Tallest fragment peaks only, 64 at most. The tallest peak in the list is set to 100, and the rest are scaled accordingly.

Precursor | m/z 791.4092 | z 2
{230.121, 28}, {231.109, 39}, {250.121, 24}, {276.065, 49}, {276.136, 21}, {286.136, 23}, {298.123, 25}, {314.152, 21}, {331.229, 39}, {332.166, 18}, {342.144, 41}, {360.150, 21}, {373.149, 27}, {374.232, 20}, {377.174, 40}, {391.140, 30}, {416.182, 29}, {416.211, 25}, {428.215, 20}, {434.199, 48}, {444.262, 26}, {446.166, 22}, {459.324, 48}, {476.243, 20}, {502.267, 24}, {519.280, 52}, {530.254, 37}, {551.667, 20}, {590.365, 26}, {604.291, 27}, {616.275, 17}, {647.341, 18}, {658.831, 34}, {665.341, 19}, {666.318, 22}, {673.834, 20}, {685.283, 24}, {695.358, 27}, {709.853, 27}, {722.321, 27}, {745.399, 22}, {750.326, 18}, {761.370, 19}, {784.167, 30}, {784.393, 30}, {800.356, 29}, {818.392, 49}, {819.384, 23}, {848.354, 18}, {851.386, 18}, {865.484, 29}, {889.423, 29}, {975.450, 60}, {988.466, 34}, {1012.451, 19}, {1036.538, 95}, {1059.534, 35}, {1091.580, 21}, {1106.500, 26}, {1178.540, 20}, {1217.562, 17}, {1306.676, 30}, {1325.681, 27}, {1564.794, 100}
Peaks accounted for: y3 = 331.229, b3-NH3 = 360.150, b3 = 377.174, b4 = 434.199, y4 = 459.324, b5-NH3 = 530.254, y5 = 590.365, b12-H2O 2+ = 673.834, y12 = 1306.676
Best match: QFTGLGDC(cam)IMKIAK [fairly high]
Mods: carbamidomethylation on C8; Mass error: -1.0 ppm; Cleavages seen: 6 of 13; Protein: ADP/ATP translocase 4 (Slc25a31, Q3V132); Location: 166-179; Organism: Mus musculus; Observed mass: 1580.804 Da

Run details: Material from Mus musculus was analysed. Recorded for this sample: material: sperm from caudal epididymis; time: 8 weeks old; multiplexed genotypes: Tmem232 knockout and wild type. Peptides were produced with trypsin as the protease. MS used: timsTOF Pro. The peak lists were processed by MaxQuant, which moves fragments of known charge to their 1+ m/z.